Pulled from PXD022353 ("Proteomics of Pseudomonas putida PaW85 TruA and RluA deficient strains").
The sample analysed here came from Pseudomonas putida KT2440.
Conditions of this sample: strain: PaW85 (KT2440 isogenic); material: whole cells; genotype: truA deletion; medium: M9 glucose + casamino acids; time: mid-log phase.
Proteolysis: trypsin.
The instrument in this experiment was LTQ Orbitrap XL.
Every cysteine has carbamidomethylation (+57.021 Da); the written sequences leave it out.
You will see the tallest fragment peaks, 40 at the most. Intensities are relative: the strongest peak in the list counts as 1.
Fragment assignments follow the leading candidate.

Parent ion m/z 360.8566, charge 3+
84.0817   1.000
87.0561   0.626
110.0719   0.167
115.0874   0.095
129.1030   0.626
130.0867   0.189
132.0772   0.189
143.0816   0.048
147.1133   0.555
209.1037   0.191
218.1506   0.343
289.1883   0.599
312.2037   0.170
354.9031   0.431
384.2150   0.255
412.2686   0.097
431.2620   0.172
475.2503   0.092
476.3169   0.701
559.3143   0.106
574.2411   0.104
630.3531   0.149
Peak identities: 84.08 K-NH3 immonium; 129.10 y1-H2O; 87.06 a1; 289.19 y3; 147.11 y1; 218.15 y2; 384.22 y9^2; 209.10 int AH; 130.09 y1-NH3; 431.26 y5; 110.07 H immonium; 630.35 y8; 115.09 int AA-CO; 475.25 y11-NH3^2; 143.08 int AA
Sequence: NQAHAGAAAAAK, confident
Cleavages seen: 6 of 11
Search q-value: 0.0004
Measured neutral mass: 1079.548 Da